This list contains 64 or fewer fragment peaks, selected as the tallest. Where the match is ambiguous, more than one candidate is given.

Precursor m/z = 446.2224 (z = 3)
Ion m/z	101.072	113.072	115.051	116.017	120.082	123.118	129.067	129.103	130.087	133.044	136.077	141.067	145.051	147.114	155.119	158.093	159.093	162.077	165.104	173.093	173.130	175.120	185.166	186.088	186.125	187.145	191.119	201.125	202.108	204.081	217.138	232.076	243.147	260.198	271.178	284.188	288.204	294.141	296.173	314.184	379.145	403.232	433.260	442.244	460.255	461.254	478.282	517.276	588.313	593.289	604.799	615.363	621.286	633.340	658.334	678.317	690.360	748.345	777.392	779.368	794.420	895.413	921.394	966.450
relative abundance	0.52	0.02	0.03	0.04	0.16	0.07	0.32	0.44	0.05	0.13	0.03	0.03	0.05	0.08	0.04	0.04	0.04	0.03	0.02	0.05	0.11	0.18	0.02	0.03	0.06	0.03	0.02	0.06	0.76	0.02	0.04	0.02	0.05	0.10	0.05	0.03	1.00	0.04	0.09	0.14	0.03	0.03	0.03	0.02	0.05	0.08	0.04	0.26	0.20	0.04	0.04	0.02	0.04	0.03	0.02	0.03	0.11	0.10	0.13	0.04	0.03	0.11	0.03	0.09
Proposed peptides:
1. GAGGKAFC(cam)AGGDIR (99%)
Mods: carbamidomethylation on C8
Formula: C55H89N19O18S
Error: +7.5 ppm
Backbone bonds with an ion: 11 of 13
Species: Homo sapiens
Observed mass: 1335.645 Da
Assigned peaks: 101.072 (a2), 115.051 (internal GG), 120.082 (Imm-F), 129.067 (b2), 133.044 (Imm-C(cam)), 158.093 (a3), 175.120 (y1), 186.088 (b3), 186.125 (internal GK), 204.081 (internal C(cam)A-CO), 232.076 (internal C(cam)A), 243.147 (internal GGK), 271.178 (y2-NH3), 288.204 (y2), 314.184 (internal AGGK), 379.145 (internal AFC(cam)), 403.232 (y3), 442.244 (b6), 460.255 (y4), 517.276 (y5), 588.313 (y6), 604.799 (y12(2+)), 748.345 (y7), 895.413 (y8), 966.450 (y9)

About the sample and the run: The sample under study is from Homo sapiens. Recorded for this sample: method: Q Exactive, LC-MS/MS. Digested with trypsin. The spectra were recorded with HCD fragmentation.